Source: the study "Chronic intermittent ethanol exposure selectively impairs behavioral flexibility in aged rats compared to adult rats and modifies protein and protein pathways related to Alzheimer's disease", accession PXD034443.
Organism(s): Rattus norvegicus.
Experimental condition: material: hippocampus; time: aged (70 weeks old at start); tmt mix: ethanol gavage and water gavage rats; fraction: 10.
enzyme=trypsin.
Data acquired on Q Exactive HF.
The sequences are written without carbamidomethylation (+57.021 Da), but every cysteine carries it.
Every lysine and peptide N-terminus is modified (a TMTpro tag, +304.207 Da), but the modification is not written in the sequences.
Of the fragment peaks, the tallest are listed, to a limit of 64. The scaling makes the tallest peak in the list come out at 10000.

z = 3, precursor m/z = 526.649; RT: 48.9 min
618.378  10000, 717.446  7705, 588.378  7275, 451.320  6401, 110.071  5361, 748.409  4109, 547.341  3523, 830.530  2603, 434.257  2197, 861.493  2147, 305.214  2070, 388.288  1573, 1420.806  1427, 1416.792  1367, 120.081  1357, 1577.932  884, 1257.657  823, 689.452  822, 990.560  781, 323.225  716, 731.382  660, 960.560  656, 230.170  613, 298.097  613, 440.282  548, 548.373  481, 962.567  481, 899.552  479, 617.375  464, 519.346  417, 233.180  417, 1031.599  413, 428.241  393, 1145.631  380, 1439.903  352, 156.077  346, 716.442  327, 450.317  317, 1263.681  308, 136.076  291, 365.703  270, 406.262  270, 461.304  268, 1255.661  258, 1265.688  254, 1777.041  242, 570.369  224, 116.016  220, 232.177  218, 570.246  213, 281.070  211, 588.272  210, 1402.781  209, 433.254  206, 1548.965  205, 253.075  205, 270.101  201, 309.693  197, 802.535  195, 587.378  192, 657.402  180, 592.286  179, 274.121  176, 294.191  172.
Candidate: EIAVLCHK
Assignment confidence: 0.99
Lower-ranked matches: none close
Modifications: only the fixed ones
Theoretical neutral mass: 1576.9256 Da
Intensity explained: 78%
Bond coverage: 7 of 7
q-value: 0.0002
Protein: Amphiphysin (Amph, O08838)
Neutral mass: 1576.925 Da
Assignments:
110.071  immonium H
270.101  internal CH-CO
274.121  internal LC
298.097  internal CH
305.214  whole tag
406.262  a1
434.257  b1
451.320  y1
519.346  a2
547.341  b2
570.369  y2-H2O
588.378  y2
618.378  b3
689.452  a4
717.446  b4
731.382  y3-NH3
748.409  y3
802.535  a5
830.530  b5
861.493  y4
960.560  y5
962.567  a6
990.560  b6
1031.599  y6
1577.932  precursor